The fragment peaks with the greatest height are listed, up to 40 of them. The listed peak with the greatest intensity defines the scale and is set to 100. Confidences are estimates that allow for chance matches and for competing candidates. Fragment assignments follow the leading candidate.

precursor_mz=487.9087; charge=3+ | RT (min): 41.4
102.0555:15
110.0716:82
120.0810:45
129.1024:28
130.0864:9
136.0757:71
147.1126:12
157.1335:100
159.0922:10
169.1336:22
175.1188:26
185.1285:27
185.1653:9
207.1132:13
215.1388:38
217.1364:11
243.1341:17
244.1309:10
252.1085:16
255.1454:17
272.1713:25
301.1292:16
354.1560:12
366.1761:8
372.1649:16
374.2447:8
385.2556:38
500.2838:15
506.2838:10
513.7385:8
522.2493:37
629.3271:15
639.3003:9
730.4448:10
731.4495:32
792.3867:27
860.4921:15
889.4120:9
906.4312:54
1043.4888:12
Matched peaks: 102.0555 immonium E, 110.0716 immonium H, 136.0757 immonium Y, 157.1335 a2+, 175.1188 y1+, 185.1285 b2+, 252.1085 internal HN, 255.1454 y2-NH3+, 272.1713 y2+, 301.1292 internal YH, 372.1649 internal AYH, 385.2556 y3+, 500.2838 y4+, 513.7385 y8-NH3++, 522.2493 y8++, 629.3271 y5+, 639.3003 y10++, 792.3867 y6+, 889.4120 y7-NH3+, 906.4312 y7+, 1043.4888 y8+
Top candidate: ALAYHNYEDLPR, secure
Modifications: none; Formula: C66H96N18O20; Calculated monoisotopic mass: 1460.7048 Da; Error: -0.4 ppm; Source protein: Bile acid-CoA:amino acid N-acyltransferase (BAAT, Q14032); Measured neutral mass: 1460.704 Da

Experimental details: organism=Homo sapiens. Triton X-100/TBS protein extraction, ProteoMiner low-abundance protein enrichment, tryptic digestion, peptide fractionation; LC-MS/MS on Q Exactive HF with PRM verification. Sample details: material: liver tissue; method: LC-MS/MS, Q Exactive HF. The data were collected using HCD fragmentation.